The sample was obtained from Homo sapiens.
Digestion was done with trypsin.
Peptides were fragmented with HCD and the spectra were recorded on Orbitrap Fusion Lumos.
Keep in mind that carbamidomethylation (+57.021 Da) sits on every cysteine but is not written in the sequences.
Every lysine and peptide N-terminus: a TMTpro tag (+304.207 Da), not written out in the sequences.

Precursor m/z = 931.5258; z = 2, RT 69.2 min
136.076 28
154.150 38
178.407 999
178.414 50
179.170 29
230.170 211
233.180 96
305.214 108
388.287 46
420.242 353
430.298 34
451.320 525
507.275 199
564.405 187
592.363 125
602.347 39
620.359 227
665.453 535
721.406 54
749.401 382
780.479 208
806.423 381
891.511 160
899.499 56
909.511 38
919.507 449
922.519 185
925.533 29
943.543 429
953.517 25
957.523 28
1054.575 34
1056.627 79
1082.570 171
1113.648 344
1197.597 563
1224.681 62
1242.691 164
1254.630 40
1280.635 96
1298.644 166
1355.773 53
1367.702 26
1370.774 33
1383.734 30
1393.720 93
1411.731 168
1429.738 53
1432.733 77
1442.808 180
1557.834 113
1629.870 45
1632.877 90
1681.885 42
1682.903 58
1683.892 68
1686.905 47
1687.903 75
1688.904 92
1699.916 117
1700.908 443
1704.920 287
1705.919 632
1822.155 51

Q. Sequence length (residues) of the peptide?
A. 11 amino acid residues.

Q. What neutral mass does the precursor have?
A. Multiplying (m/z − 1.00728) by 2 gives a neutral mass of 1861.037 Da.

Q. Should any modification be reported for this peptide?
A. None.

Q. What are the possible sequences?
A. DSIEGIYDTLK
Certainty: confident

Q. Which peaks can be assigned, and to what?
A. 136.076 = imm Y; 305.214 = tag ion; 420.242 = b(1); 451.320 = y(1); 507.275 = b(2); 564.405 = y(2); 592.363 = a(3); 602.347 = b(3)-18; 620.359 = b(3); 665.453 = y(3); 721.406 = a(4); 749.401 = b(4); 780.479 = y(4); 806.423 = b(5); 891.511 = a(6); 919.507 = b(6); 922.519 = parent-18^2; 925.533 = y(5)-18; 943.543 = y(5); 1054.575 = a(7); 1056.627 = y(6); 1082.570 = b(7); 1113.648 = y(7); 1197.597 = b(8); 1224.681 = y(8)-18; 1242.691 = y(8); 1280.635 = b(9)-18; 1298.644 = b(9); 1355.773 = y(9); 1383.734 = a(10); 1393.720 = b(10)-18; 1411.731 = b(10); 1442.808 = y(10)